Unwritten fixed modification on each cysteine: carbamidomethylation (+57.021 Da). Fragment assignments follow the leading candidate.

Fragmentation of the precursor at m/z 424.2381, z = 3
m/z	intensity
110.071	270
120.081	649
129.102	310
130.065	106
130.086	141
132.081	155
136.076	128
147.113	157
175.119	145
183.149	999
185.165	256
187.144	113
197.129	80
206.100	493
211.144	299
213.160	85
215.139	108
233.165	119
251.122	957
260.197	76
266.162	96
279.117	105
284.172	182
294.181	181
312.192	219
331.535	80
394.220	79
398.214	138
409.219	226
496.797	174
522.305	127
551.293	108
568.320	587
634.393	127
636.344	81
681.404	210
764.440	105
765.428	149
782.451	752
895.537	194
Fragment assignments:
m/z 147.113: y1
m/z 284.172: y2
m/z 398.214: y3
m/z 568.320: y5
m/z 681.404: y6
m/z 782.451: y7
m/z 895.537: y8
m/z 496.797: y9²⁺
m/z 331.535: y9³⁺
m/z 279.117: b2
m/z 129.102: y1-H2O
m/z 130.086: y1-NH3
m/z 266.162: y2-H2O
m/z 551.293: y5-NH3
m/z 764.440: y7-H2O
m/z 765.428: y7-NH3
m/z 251.122: a2
m/z 183.149: internal-PI-CO
m/z 187.144: internal-IT-CO
m/z 197.129: internal-IT-H2O
m/z 211.144: internal-PI
m/z 215.139: internal-IT
m/z 294.181: internal-PIT-H2O
m/z 312.192: internal-PIT
m/z 110.071: Imm-H
m/z 120.081: Imm-F
Top candidate: MFPITIGLNHK, 0.99
Mods: none
Bonds covered: 8 of 10
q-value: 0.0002
Precursor neutral mass: 1269.692 Da
Order not shown by the fragments: M1-F2, G7-L8

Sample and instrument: Proteolytic enzyme: trypsin. The instrument was Orbitrap Exploris 480, and the fragmentation method was HCD.